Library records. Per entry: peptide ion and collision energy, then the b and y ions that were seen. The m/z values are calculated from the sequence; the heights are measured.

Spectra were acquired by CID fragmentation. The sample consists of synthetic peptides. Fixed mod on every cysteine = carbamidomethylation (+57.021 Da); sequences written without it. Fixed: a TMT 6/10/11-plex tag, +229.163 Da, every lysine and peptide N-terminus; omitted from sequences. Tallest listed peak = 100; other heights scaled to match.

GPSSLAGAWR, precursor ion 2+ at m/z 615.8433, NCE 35
175.119 5 y1
287.192 25 b1
361.198 7 y2
384.244 1 b2
424.225 1 y8 2+
432.235 6 y3
471.276 7 b3
472.751 9 y9 2+
489.257 16 y4
558.308 23 b4
560.294 14 y5
671.393 35 b5
673.378 9 y6
742.430 39 b6
760.410 11 y7
799.451 38 b7
847.442 4 y8
870.488 100 b8
944.495 50 y9
1056.568 36 b9

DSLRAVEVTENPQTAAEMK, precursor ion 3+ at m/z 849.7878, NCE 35
345.197 8 b1
376.276 44 y1
500.785 24 b7 2+
507.316 36 y2
545.313 8 b3
550.319 8 b8 2+
552.800 20 y8 2+
600.843 8 b9 2+
609.821 8 y9 2+
636.359 32 y3
665.364 44 b10 2+
674.342 12 y10 2+
701.414 12 b4
707.396 68 y4
722.386 100 b11 2+
724.866 8 y11 2+
770.912 28 b12 2+
772.451 16 b5
774.400 8 y12 2+
778.433 48 y5
834.941 64 b13 2+
838.922 12 y13 2+
871.520 12 b6
879.481 44 y6
885.465 32 b14 2+
920.984 36 b15 2+
956.502 36 b16 2+
1000.562 8 b7
1002.025 8 y16 2+
1007.539 12 y7
1021.024 16 b17 2+
1058.567 4 y17 2+
1086.544 20 b18 2+
1099.631 12 b8
1102.083 12 y18 2+
1104.592 32 y8
1200.679 8 b9
1218.635 8 y9
1329.721 12 b10
1347.678 4 y10
1443.764 20 b11

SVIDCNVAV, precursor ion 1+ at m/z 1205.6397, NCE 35
416.271 5 b2
529.355 11 b3
644.382 52 b4
804.412 9 b5
918.455 41 b6
1017.524 100 b7
1088.561 86 b8

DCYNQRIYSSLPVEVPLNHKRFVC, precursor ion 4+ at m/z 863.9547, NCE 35
345.197 12 b1
397.220 1 y7 3+
425.185 2 y3
469.776 1 y5 2+
500.289 1 y10 3+
505.228 4 b2
533.750 11 b6 2+
538.305 5 y6 2+
543.303 1 y11 3+
581.286 6 y4
590.293 3 b7 2+
595.327 3 y7 2+
608.677 2 y13 3+
646.371 1 y14 3+
651.869 4 y8 2+
668.291 6 b3
671.824 2 b8 2+
675.382 2 y15 3+
700.395 36 y9 2+
704.393 2 y16 3+
715.340 5 b9 2+
749.929 76 y10 2+
758.856 26 b10 2+
782.334 9 b4
796.442 4 y18 3+
814.451 12 y11 2+
815.398 64 b11 2+
839.092 5 b19 3+
848.475 5 y19 3+
891.162 4 y20 3+
910.393 5 b5
912.511 43 y13 2+
913.459 26 b13 2+
929.176 5 y21 3+
938.544 5 y5
958.177 5 b20 3+
969.053 11 y14 2+
977.980 100 b14 2+
983.530 6 y22 3+
1010.211 2 b21 3+
1012.569 9 y15 2+
1027.514 26 b15 2+
1036.874 30 y23 3+
1056.085 7 y16 2+
1059.234 5 b22 3+
1066.494 2 b6
1075.603 17 y6
1092.257 4 b23 3+
1132.583 3 b17 2+
1137.617 12 y17 2+
1179.578 1 b7
1189.646 7 y7
1194.159 6 y18 2+
1258.134 1 b19 2+
1302.730 2 y8
1342.641 3 b8
1399.783 13 y9
1498.851 2 y10
1516.705 2 b10
1629.789 5 b11

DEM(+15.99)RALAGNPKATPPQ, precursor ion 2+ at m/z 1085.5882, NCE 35
341.182 50 y3
829.458 50 b11 2+
848.972 25 y14 2+
864.977 50 b12 2+
913.493 100 y15 2+
915.501 100 b13 2+
967.577 75 y7
1203.599 50 b9
1829.994 50 b13

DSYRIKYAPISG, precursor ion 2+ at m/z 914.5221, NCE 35
345.197 3 b1
373.208 3 y4
432.229 1 b2
444.245 1 y5
611.371 5 b6 2+
692.903 12 b7 2+
698.911 3 y10 2+
728.422 30 b8 2+
742.427 100 y11 2+
751.394 3 b4
776.948 19 b9 2+
833.490 27 b10 2+
864.478 4 b5
877.006 15 b11 2+
964.567 3 y7
1077.651 4 y8
1221.736 2 b6
1233.752 1 y9
1384.799 2 b7
1396.815 1 y10
1455.836 10 b8
1483.847 5 y11

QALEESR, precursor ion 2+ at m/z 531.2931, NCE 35
175.119 9 y1
262.151 74 y2
352.682 3 y6 2+
358.229 13 b1
391.194 18 y3
429.266 14 b2
520.236 6 y4
542.350 15 b3
633.320 7 y5
671.393 45 b4
704.357 20 y6
800.435 100 b5
887.467 11 b6

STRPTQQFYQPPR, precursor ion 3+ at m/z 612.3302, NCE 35
175.119 2 y1
272.172 3 y2
287.679 6 b3 2+
317.202 3 b1
369.224 19 y3
386.729 3 b5 2+
418.250 3 b2
450.759 4 b6 2+
497.283 12 y4
514.788 18 b7 2+
532.270 6 y8 2+
574.351 13 b3
582.793 2 y9 2+
588.322 42 b8 2+
631.320 1 y10 2+
660.346 19 y5
669.854 31 b9 2+
671.404 5 b4
709.370 4 y11 2+
733.883 100 b10 2+
759.894 6 y12 2+
772.451 1 b5
782.409 3 b11 2+
807.415 18 y6
830.936 9 b12 2+
900.510 1 b6
935.473 9 y7
1063.532 2 y8
1261.632 4 y10
1466.759 2 b10

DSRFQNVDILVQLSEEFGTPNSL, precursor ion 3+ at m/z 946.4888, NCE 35
345.197 4 b1
430.230 12 y4
432.229 2 b2
489.254 2 b6 2+
531.277 5 y5
538.788 10 b7 2+
588.330 3 b3
596.301 21 b8 2+
652.843 32 b9 2+
709.385 48 b10 2+
735.399 6 b4
758.920 92 b11 2+
822.949 37 b12 2+
863.457 2 b5
864.410 11 y8
879.491 43 b13 2+
923.007 17 b14 2+
993.452 3 y9
1076.569 2 b7
1080.484 11 y10
1125.584 49 b17 2+
1154.095 27 b18 2+
1191.596 2 b8
1193.568 8 y11
1203.619 3 y21 2+
1204.618 100 b19 2+
1247.135 1 y22 2+
1304.680 3 b9
1310.166 4 b21 2+
1321.627 19 y12
1420.695 7 y13
1533.780 7 y14
1761.891 2 y16

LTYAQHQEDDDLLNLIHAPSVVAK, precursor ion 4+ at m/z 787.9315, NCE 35
343.254 5 b1
376.276 14 y1
415.271 2 y6 2+
447.313 10 y2
450.789 2 y7 2+
459.952 1 y11 3+
472.264 5 b6 2+
519.319 9 y8 2+
535.341 2 y13 3+
536.293 12 b7 2+
546.381 12 y3
575.861 4 y9 2+
600.814 8 b8 2+
607.365 5 b3
612.026 1 y15 3+
632.403 7 y10 2+
645.450 5 y4
650.368 5 y16 3+
658.328 12 b9 2+
678.402 8 b4
689.424 6 y11 2+
693.383 5 y17 3+
715.841 9 b10 2+
732.482 9 y5
736.069 10 y18 3+
745.966 13 y12 2+
750.385 100 b17 3+
773.355 16 b11 2+
774.064 79 b18 3+
802.508 6 y13 2+
806.461 14 b5
824.441 4 y20 3+
829.534 90 y6
835.425 4 b20 3+
860.022 6 y14 2+
868.448 4 b21 3+
886.439 13 b13 2+
900.572 18 y7
901.471 15 b22 3+
902.475 7 y22 3+
917.535 8 y15 2+
925.150 5 b23 3+
943.520 32 b6
975.049 7 y16 2+
1000.002 20 b15 2+
1037.630 10 y8
1039.570 11 y17 2+
1056.544 10 b16 2+
1071.578 3 b7
1103.599 13 y18 2+
1125.074 3 b17 2+
1150.715 1 y9
1160.592 4 b18 2+
1172.129 1 y19 2+
1200.621 4 b8

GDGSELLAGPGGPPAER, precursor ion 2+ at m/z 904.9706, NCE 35
287.192 4 b1
304.162 4 y2
375.199 1 y3
402.219 72 b2
419.214 1 y9 2+
454.733 1 y10 2+
459.240 6 b3
472.251 4 y4
546.272 13 b4
569.304 28 y5
626.326 15 y6
675.315 67 b5
683.347 7 y7
761.878 4 y16 2+
780.400 45 y8
788.399 98 b6
837.421 87 y9
908.458 2 y10
972.520 82 b8
1021.543 38 y11
1029.541 48 b9
1126.594 2 b10
1134.627 45 y12
1183.616 13 b11
1240.637 39 b12
1263.669 9 y13
1337.690 1 b13
1350.701 8 y14
1407.723 100 y15
1434.743 2 b14
1505.780 6 b15
1522.750 8 y16
1634.822 21 b16

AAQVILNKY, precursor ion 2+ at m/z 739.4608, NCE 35
301.207 23 b1
372.244 8 b2
489.813 2 y6 2+
500.303 23 b3
539.339 16 y2
553.842 2 y7 2+
589.361 8 y8 2+
599.371 34 b4
648.924 100 b8 2+
653.382 20 y3
712.456 26 b5
766.466 24 y4
825.540 15 b6
879.550 29 y5
939.582 11 b7
978.619 18 y6
1106.677 10 y7
1177.714 40 y8

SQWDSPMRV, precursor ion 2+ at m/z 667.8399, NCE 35
317.202 2 b1
445.261 3 b2
502.281 3 y4
589.313 95 y5
609.300 17 b8 2+
631.340 3 b3
704.340 5 y6
746.367 100 b4
833.399 11 b5
890.419 3 y7
1018.477 2 y8
1061.492 2 b7